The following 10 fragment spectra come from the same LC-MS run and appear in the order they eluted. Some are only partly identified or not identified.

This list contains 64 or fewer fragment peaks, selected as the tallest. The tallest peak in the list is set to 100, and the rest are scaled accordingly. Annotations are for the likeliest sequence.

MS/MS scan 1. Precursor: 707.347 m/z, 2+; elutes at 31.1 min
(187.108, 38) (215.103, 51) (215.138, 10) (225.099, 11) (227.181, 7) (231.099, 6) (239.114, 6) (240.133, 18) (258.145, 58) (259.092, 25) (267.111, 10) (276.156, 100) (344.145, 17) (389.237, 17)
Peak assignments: 187.108 [a2]; 215.103 [b2]; 225.099 [HS internal]; 231.099 [EE-CO internal]; 258.145 [y2-H2O]; 259.092 [EE internal]; 276.156 [y2]; 344.145 [b3]; 389.237 [y3]
Plausible peptides:
* DVEEHSASGILEK, 75%
* other, 25%

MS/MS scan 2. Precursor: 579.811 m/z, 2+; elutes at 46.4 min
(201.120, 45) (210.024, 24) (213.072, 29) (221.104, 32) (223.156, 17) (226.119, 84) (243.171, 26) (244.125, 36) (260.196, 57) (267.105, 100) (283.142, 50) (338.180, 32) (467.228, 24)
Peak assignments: 201.120 [b2]; 243.171 [y2-NH3]; 260.196 [y2]; 338.180 [b3]; 467.228 [b4]
Plausible peptides:
* SLHELFGDKL, 70%
* other, 30%

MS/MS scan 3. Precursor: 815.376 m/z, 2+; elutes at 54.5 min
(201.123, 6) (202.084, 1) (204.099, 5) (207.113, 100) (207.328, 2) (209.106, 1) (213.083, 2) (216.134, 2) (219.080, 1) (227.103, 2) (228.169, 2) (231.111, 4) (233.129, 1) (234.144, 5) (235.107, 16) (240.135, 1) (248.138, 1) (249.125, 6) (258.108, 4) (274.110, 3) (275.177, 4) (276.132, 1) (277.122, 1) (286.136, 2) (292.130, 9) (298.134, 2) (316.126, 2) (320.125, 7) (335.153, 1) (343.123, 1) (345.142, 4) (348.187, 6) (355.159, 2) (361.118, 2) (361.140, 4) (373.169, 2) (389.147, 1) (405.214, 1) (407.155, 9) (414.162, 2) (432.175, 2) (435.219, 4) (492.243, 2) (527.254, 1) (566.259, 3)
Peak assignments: 201.123 [LS internal]; 202.084 [SN internal]; 207.113 [a2]; 216.134 [y2-H2O]; 219.080 [MS internal]; 234.144 [y2]; 235.107 [b2]; 258.108 [ADA internal]; 292.130 [b3]; 320.125 [FGD internal]; 345.142 [SADA internal]; 348.187 [y3]; 373.169 [GDLS internal]; 389.147 [b4-H2O]; 407.155 [b4]; 435.219 [y4]; 566.259 [y5]
Plausible peptides:
* SFGDLSSADAIMSNSK, 80%
* other, 20%

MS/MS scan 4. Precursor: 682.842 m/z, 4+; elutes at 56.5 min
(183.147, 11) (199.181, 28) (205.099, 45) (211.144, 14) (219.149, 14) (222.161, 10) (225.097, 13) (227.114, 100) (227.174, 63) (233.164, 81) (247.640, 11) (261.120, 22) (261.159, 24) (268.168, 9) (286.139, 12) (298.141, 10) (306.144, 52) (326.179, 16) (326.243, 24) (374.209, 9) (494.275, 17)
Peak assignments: 199.181 [LL-CO internal]; 225.097 [SH internal]; 227.114 [y2]; 227.174 [LL internal]; 233.164 [a2]; 247.640 [y5++]; 261.159 [b2]; 268.168 [PAV internal]; 298.141 [PAE internal]; 326.179 [y3]; 326.243 [LLV internal]; 494.275 [y5]
Plausible peptides:
* FLSHC[+57.0215]LLVTLAC[+57.0215]HHPAEFTPAVHA, 60%
* other, 40%

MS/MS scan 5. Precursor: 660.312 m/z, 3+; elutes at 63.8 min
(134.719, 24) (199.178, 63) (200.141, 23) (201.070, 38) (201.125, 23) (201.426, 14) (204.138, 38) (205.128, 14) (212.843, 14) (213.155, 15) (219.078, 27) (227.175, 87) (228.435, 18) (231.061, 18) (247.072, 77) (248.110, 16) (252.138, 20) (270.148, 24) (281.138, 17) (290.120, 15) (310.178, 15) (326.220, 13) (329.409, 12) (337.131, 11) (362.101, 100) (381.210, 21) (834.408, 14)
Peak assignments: 219.078 [a2]; 247.072 [b2]; 310.178 [y2]; 362.101 [b3]; 381.210 [y3]
Plausible peptides:
* MDDLPTAMSALSDLHAYK, 45%
* other, 55%

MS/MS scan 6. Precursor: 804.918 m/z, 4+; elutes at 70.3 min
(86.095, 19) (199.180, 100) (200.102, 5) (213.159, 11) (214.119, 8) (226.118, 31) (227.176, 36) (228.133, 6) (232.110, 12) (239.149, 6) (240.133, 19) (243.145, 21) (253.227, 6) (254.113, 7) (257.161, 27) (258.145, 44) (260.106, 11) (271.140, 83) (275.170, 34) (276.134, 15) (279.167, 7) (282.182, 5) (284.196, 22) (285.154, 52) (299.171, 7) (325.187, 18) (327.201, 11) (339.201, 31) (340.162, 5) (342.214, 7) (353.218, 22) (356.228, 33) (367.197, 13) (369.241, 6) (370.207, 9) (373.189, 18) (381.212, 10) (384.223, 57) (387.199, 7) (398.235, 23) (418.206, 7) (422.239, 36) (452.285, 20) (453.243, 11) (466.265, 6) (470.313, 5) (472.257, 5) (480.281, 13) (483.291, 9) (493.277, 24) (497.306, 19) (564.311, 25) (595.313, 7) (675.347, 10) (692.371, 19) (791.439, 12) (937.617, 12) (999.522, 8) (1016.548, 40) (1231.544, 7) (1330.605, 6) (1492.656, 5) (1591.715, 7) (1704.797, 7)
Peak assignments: 86.095 [Imm-L/I]; 199.180 [a2]; 200.102 [QA internal]; 213.159 [VL internal]; 214.119 [NV internal]; 226.118 [PQ internal]; 227.176 [b2]; 228.133 [QV internal]; 232.110 [VC[+57.0215]-CO internal]; 257.161 [y2-H2O]; 258.145 [y2-NH3]; 260.106 [VC[+57.0215] internal]; 271.140 [GNV internal]; 275.170 [y2]; 276.134 [FQ internal]; 284.196 [b3]; 285.154 [LGN internal]; 299.171 [VQA internal]; 325.187 [PQV internal]; 327.201 [NVL internal]; 340.162 [NPQ internal]; 370.207 [VQAA internal]; 373.189 [LVC[+57.0215] internal]; 381.212 [b4-NH3]; 384.223 [LGNV internal]; 398.235 [b4]; 418.206 [QAAF internal]; 422.239 [y3]; 453.243 [PQVQ internal]; 472.257 [VLVC[+57.0215] internal]; 480.281 [b5-NH3]; 493.277 [y4]; 497.306 [b5]; 564.311 [y5]; 675.347 [y6-NH3]; 692.371 [y6]; 791.439 [y7]; 999.522 [y9-NH3]; 1016.548 [y9]
Plausible peptides:
* LLGNVLVC[+57.0215]VLAH[+57.0215]HFGHDFNPQVQAAFQK, 10%
* LLGNVLVC[+57.0215]VLAHH[+57.0215]FGHDFNPQVQAAFQK, 10%
* LLGNVLVC[+57.0215]VLAHHFGH[+57.0215]DFNPQVQAAFQK, 10%
* LLGNVLVC[+57.0215]VLAHHFGHD[+57.0215]FNPQVQAAFQK, 10%
* other, 60%
Positional isomers that this scan does not fully resolve.

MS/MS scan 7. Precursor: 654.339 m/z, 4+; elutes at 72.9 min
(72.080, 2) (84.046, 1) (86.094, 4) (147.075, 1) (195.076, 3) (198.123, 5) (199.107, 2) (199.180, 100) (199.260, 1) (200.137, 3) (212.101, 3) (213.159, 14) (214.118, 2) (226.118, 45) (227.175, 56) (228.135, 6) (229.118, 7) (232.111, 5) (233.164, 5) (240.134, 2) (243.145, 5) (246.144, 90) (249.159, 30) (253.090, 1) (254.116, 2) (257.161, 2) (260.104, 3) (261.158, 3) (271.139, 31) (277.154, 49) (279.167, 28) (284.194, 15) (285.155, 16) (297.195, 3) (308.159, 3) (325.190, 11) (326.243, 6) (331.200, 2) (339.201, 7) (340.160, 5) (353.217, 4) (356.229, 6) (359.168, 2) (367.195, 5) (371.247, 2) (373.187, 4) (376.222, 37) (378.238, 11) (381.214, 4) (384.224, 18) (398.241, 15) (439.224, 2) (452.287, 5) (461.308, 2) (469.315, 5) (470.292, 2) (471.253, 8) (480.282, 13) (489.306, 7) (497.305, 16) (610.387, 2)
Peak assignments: 72.080 [Imm-V]; 86.094 [Imm-L/I]; 147.075 [y1]; 198.123 [PQ-CO internal]; 199.180 [a2]; 212.101 [NP internal]; 213.159 [VL internal]; 214.118 [NV internal]; 226.118 [PQ internal]; 227.175 [b2]; 229.118 [y2-NH3]; 232.111 [VC[+57.0215]-CO internal]; 246.144 [y2]; 253.090 [HD internal]; 260.104 [VC[+57.0215] internal]; 271.139 [GNV internal]; 284.194 [b3]; 285.155 [LGN internal]; 340.160 [NPQ internal]; 359.168 [FNP internal]; 373.187 [LVC[+57.0215] internal]; 381.214 [b4-NH3]; 384.224 [LGNV internal]; 398.241 [b4]; 439.224 [NPQV internal]; 471.253 [y4]; 480.282 [b5-NH3]; 497.305 [b5]; 610.387 [b6]
Plausible peptides:
* LLGNVLVC[+57.0215]VLAHHFGHDFNPQVQ, 90%
Modified residues: carbamidomethylation on C8; Backbone bonds with an ion: 8 of 22

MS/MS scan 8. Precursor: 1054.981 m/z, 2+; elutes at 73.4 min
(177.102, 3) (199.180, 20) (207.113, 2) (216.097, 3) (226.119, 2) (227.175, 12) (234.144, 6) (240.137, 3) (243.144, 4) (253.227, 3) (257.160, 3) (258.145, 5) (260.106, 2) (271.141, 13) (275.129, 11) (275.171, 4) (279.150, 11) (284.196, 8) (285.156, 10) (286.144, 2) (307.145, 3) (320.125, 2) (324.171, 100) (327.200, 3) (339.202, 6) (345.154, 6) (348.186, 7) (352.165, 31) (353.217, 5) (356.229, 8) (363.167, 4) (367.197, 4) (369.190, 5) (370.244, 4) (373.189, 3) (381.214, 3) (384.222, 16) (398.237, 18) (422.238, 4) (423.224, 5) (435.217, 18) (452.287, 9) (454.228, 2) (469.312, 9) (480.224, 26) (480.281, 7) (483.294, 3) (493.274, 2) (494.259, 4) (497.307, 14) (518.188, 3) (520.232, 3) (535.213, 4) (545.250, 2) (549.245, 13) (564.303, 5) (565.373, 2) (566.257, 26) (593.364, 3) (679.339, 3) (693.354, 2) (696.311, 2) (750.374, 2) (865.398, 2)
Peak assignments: 177.102 [a1]; 216.097 [QS internal]; 234.144 [y2]; 324.171 [a2]; 345.154 [FQS-H2O internal]; 348.186 [y3]; 352.165 [b2]; 363.167 [FQS internal]; 435.217 [y4]; 480.224 [b3]; 549.245 [b4-H2O]; 566.257 [y5]; 679.339 [y6]; 696.311 [b5-H2O]; 750.374 [y7]; 865.398 [y8]
Plausible peptides:
* [+57.0215]-FFQSFGDLSSADAIMSNSK, 75%
* other, 25%

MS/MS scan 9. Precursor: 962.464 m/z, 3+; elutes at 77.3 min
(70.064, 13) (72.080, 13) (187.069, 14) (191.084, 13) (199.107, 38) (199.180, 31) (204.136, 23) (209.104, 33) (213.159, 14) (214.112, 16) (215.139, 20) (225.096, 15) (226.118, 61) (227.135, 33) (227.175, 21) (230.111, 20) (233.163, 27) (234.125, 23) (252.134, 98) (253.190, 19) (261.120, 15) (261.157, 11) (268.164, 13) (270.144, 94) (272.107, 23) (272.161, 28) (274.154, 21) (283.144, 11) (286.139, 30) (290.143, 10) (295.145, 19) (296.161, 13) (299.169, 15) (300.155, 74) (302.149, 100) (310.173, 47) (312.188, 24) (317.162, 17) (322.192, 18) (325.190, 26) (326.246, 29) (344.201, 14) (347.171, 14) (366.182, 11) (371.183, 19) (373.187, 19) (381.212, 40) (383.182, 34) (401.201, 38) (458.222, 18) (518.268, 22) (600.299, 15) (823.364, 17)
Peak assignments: 70.064 [Imm-P]; 72.080 [Imm-V]; 187.069 [b2]; 252.134 [PTA-H2O internal]; 270.144 [PTA internal]; 272.161 [a3]; 299.169 [QAV internal]; 300.155 [b3]; 310.173 [y2]; 312.188 [LPT internal]; 381.212 [y3]; 401.201 [b4]; 518.268 [y4]; 600.299 [b6]
Plausible peptides:
* DALTQAVAHMDDLPTAMSALSDLHAYK, 90%
Modified residues: none; Backbone bonds with an ion: 7 of 26

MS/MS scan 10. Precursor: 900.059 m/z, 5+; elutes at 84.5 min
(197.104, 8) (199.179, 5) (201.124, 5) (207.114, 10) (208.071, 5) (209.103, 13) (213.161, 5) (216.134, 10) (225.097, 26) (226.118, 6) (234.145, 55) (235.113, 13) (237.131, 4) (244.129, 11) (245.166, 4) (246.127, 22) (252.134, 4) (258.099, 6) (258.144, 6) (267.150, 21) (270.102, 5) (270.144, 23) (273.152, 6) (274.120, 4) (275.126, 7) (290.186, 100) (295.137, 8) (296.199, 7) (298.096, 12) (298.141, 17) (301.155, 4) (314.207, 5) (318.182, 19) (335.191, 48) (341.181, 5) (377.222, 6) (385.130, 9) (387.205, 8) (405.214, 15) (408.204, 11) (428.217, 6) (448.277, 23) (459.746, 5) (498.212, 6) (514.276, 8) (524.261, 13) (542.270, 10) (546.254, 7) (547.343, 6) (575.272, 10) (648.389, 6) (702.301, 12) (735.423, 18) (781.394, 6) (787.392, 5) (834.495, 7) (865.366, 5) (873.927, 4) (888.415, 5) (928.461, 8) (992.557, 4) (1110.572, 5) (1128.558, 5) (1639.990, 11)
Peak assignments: 197.104 [SH-CO internal]; 201.124 [LS internal]; 209.103 [HA internal]; 213.161 [LV internal]; 216.134 [y2-H2O]; 225.097 [SH internal]; 234.145 [y2]; 244.129 [DK internal]; 246.127 [C[+57.0215]L-CO internal]; 252.134 [TPA-H2O internal]; 258.144 [SAV internal]; 270.102 [HC[+57.0215]-CO internal]; 270.144 [TPA internal]; 274.120 [C[+57.0215]L internal]; 275.126 [HH internal]; 290.186 [a2]; 296.199 [LVT-H2O internal]; 298.096 [HC[+57.0215] internal]; 298.141 [PAE internal]; 314.207 [LVT internal]; 318.182 [b2]; 335.191 [y3]; 377.222 [a3]; 385.130 [SHC[+57.0215] internal]; 387.205 [b3-H2O]; 405.214 [b3]; 408.204 [b6++]; 448.277 [y4]; 498.212 [LSHC[+57.0215] internal]; 514.276 [b8++]; 524.261 [b4-H2O]; 542.270 [b4]; 546.254 [PAEFT internal]; 547.343 [y5]; 648.389 [y6]; 702.301 [b5]; 735.423 [y7]; 834.495 [y8]; 873.927 [b14++]; 928.461 [b7]; 992.557 [y10]; 1110.572 [b9-H2O]
Plausible peptides:
* [+57.0215]-FLSHC[+57.0215]LLVTLAC[+57.0215]HHPAEFTPAVHASLDKFFSAVSTVLTSK, 40%
* other, 60%

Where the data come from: Sample conditions: extract: tryptic peptide digest. Proteins were digested with trypsin. Recorded on timsTOF HT.